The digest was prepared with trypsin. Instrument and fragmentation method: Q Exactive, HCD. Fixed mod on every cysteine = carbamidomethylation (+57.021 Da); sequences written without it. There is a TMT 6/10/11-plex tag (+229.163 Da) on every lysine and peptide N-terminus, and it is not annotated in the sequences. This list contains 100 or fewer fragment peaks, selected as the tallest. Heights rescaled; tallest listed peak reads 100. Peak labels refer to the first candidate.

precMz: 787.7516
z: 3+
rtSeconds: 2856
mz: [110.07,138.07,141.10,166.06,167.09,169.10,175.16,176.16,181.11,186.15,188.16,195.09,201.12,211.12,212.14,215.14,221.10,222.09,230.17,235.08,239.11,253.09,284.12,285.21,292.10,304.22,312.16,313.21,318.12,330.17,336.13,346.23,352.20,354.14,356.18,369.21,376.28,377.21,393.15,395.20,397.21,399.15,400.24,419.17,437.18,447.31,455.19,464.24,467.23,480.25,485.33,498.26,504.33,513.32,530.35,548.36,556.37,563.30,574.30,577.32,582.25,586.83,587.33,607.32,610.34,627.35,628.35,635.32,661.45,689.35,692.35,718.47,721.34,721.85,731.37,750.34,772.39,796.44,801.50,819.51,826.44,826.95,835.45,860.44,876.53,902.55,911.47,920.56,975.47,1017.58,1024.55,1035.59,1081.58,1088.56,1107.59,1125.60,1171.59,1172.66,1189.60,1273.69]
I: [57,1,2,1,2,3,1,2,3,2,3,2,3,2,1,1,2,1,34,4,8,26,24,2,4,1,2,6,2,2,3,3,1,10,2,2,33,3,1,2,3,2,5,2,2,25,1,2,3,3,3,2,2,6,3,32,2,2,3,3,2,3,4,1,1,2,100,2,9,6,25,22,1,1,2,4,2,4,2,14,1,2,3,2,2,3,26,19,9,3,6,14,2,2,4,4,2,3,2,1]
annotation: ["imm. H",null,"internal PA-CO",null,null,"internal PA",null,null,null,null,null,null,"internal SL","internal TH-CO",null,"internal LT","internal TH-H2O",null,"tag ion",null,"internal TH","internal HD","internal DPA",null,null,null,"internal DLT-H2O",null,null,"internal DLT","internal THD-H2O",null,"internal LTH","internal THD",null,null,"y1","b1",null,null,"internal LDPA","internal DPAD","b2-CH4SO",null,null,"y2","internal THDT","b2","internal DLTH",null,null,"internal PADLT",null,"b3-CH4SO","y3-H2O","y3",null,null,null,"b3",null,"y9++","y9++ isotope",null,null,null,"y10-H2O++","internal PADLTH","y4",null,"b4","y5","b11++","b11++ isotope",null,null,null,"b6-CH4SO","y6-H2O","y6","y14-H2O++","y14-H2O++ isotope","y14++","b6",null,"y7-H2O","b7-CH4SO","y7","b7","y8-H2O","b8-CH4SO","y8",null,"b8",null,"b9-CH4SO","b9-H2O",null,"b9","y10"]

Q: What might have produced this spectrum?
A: M[Oxidation]SLDPADLTHDTTGLTAK 99%